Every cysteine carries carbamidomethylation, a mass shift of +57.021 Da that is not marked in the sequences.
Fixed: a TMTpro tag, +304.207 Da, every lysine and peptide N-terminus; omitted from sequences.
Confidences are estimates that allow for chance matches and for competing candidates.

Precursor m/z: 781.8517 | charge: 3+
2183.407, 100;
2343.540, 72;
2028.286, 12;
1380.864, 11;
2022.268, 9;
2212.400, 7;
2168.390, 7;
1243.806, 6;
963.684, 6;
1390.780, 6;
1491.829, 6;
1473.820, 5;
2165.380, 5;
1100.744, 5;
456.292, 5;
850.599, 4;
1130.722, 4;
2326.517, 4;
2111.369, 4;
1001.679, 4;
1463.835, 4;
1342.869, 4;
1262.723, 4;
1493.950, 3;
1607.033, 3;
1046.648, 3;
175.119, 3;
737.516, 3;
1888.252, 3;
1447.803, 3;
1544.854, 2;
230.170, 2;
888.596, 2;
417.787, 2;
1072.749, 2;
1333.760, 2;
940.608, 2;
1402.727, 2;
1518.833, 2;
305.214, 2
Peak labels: y1+ = 175.119, whole tag = 305.214, y4+ = 456.292, b1+ = 737.516, b2+ = 850.599, y5+ = 888.596, b3+ = 963.684, y6+ = 1001.679, a4+ = 1072.749, b4+ = 1100.744, y7+ = 1130.722, y8+ = 1243.806, b6+ = 1342.869, y9+ = 1380.864, y10+ = 1493.950, y11+ = 1607.033, b8+ = 1888.252, parent+ = 2343.540
Putative IDs:
1) KLIHLEIKPAIR: 0.99
Modifications: only the fixed ones
Chemical formula: C91[13C]21H194N22[15N]6O24
Precursor mass error: -0.6 ppm
Backbone bonds with an ion: 9 of 11
Protein's organism: Rattus norvegicus
Neutral mass: 2342.533 Da
Residues the ladder does not order: P9-I11

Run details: Sample organism: Rattus norvegicus. Recorded for this sample: material: hippocampus; time: aged (70 weeks old at start); tmt mix: ethanol gavage and water gavage rats; fraction: 3. Proteolytic enzyme: trypsin. Recorded on Q Exactive HF.